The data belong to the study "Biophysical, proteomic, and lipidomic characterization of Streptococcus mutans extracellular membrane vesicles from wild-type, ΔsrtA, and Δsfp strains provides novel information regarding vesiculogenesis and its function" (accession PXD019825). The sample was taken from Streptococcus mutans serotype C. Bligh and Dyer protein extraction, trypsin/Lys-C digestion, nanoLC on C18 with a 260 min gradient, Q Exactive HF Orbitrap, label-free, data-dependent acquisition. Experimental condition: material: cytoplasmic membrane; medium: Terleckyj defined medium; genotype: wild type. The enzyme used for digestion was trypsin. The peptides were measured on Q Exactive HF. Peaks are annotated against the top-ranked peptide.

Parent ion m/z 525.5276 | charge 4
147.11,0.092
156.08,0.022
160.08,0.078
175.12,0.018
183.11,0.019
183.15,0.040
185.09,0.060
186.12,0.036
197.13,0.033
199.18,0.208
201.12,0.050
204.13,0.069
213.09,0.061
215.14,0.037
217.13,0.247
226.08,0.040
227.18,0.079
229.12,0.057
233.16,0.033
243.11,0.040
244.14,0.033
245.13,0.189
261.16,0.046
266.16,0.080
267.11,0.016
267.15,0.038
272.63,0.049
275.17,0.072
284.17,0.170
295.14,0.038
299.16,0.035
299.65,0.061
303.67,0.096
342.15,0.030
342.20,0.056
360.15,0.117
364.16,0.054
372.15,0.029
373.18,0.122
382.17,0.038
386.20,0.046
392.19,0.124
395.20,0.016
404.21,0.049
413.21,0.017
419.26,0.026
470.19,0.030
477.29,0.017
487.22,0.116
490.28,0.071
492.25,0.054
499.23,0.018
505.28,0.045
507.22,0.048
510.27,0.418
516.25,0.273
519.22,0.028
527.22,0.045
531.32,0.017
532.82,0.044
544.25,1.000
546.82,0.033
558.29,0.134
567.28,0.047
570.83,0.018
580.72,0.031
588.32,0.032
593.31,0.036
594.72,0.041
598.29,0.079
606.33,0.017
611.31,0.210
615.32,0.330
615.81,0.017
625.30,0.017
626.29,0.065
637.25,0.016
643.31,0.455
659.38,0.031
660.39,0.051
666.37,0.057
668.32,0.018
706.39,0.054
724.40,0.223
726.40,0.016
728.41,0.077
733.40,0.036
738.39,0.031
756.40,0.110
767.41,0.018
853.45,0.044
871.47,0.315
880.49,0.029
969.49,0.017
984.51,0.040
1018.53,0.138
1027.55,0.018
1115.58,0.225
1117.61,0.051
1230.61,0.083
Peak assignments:
y1 147.11
y2 284.17
y3 413.21
y4 510.27
y5 611.31
y6 724.40
y7 871.47
y8 1018.53
y9 1115.58
y9^2 558.29
y10 1230.61
y10^2 615.81
b2 244.14
b3 373.18
b4 487.22
b5 544.25
b5^2 272.63
b6 643.31
b7 756.40
b9 984.51
y2-H2O 266.16
y3-H2O 395.20
y4-H2O 492.25
y5-H2O 593.31
y6-H2O 706.39
y7-H2O 853.45
b4-NH3 470.19
b5-NH3 527.22
b6-H2O 625.30
b6-NH3 626.29
b7-H2O 738.39
a5 516.25
a6 615.32
a7 728.41
DP-CO internal 185.09
LT-H2O internal 197.13
II-CO internal 199.18
ID-CO internal 201.12
DP internal 213.09
LT internal 215.14
PF-CO internal 217.13
II internal 227.18
ID internal 229.12
FL-CO internal 233.16
PF internal 245.13
FL internal 261.16
EH internal 267.11
FF-CO internal 267.15
FF internal 295.14
IID internal 342.20
DPF internal 360.15
PFF internal 392.19
PFFL internal 505.28
DPFF internal 507.22
PFFLT internal 606.33
Possible identities: {"RSENGVIIDPFFLTPEHK": 0.99}
Chemical formula: C96H147N25O28
Monoisotopic mass: 2098.0847 Da
Precursor error: -1.6 ppm
Matched intensity: 80%
Bond coverage: 16 of 17
Taxon: Streptococcus mutans
Neutral mass: 2098.081 Da